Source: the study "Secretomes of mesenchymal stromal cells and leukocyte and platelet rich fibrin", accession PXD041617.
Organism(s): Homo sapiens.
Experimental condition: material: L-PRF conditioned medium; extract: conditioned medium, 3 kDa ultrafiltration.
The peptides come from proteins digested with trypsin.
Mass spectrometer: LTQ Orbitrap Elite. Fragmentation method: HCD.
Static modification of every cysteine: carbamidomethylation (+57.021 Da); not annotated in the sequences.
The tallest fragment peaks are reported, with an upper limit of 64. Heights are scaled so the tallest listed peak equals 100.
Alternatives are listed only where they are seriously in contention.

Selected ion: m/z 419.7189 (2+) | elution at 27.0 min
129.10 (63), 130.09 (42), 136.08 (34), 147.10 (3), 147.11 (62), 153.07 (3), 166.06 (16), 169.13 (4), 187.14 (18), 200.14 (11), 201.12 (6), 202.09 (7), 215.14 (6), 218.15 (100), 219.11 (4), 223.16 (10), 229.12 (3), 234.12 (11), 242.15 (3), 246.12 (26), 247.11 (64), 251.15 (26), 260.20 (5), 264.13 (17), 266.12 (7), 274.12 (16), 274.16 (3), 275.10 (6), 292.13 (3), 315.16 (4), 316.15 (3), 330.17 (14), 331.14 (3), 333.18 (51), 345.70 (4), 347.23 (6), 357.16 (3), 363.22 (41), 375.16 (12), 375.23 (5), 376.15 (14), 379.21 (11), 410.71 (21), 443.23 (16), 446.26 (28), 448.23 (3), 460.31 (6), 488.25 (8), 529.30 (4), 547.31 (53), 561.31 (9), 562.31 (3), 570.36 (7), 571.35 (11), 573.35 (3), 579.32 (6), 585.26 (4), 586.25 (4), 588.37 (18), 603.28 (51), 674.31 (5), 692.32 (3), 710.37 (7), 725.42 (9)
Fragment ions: 147.11 y1, 218.15 y2, 333.18 y3, 446.26 y4, 547.31 y5, 274.16 y5(2+), 710.37 y6, 292.13 b2, 692.32 b6, 129.10 y1-H2O, 130.09 y1-NH3, 200.14 y2-H2O, 201.12 y2-NH3, 315.16 y3-H2O, 316.15 y3-NH3, 529.30 y5-H2O, 274.12 b2-H2O, 275.10 b2-NH3, 375.16 b3-H2O, 376.15 b3-NH3, 488.25 b4-H2O, 603.28 b5-H2O, 674.31 b6-H2O, 264.13 a2, 410.71 parent-H2O(2+), 187.14 internal TL-CO, 215.14 internal TL, 229.12 internal LD, 330.17 internal TLD, 136.08 imm. Y
Proposed sequence: QYTLDAK
Estimated confidence: secure, 99%
Mods: none; Intensity explained: 65%; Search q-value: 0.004; Protein match: Apolipoprotein B-100 (APOB, P04114); Neutral mass: 837.423 Da; Termini: one end was not made by the enzyme